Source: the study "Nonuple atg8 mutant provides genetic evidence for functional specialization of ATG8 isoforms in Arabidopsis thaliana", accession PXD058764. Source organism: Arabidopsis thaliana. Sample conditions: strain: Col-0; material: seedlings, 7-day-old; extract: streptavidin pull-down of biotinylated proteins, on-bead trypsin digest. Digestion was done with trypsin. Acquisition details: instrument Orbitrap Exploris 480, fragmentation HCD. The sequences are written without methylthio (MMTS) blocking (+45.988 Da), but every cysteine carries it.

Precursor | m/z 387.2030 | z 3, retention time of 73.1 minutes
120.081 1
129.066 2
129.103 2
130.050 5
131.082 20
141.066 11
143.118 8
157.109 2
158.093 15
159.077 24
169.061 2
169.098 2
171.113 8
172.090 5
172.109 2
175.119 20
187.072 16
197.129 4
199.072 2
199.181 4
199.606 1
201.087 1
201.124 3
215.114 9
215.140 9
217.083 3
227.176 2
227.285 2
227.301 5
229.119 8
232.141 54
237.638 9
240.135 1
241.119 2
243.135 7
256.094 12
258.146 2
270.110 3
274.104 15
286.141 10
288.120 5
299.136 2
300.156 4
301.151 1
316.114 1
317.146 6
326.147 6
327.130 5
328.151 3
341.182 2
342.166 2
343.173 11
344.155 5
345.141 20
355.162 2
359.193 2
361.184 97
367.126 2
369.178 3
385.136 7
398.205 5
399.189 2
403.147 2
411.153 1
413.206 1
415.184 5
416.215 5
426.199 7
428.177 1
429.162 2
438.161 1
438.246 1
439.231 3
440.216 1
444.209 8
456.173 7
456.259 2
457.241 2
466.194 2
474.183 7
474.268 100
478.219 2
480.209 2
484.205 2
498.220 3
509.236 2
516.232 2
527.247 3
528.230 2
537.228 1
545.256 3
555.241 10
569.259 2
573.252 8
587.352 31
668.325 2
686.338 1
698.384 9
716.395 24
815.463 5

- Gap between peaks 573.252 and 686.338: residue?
  Gap: 113.086 | Match: leucine or isoleucine (L/I) | Residue mass: 113.084

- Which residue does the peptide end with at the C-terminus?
  Arginine, symbol R.

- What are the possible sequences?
  GTDAVEILEGR
Reliability: 0.99
Next best: -

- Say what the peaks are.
  131.08: a2
141.07: b2-H2O
143.12: internal-AV-CO
157.11: y1-H2O
158.09: y1-NH3
159.08: b2
171.11: internal-AV
172.09: y3-H2O²⁺
175.12: y1
187.07: internal-DA
199.07: internal-TD-H2O
199.18: internal-IL-CO
201.12: internal-VE-CO
215.11: y2-NH3
215.14: internal-EI-CO
217.08: internal-TD
227.18: internal-IL
229.12: internal-VE
232.14: y2
237.64: y4²⁺
243.14: internal-EI
256.09: b3-H2O
270.11: internal-TDA-H2O
274.10: b3
286.14: internal-DAV
288.12: internal-TDA
300.16: internal-AVE
317.15: a4
327.13: b4-H2O
343.17: y3-H2O
344.16: y3-NH3
345.14: b4
361.18: y3
415.18: internal-DAVE
416.22: a5
426.20: b5-H2O
444.21: b5
456.26: y4-H2O
457.24: y4-NH3
474.27: y4
545.26: a6
555.24: b6-H2O
573.25: b6
587.35: y5
668.33: b7-H2O
686.34: b7
698.38: y6-H2O
716.40: y6
815.46: y7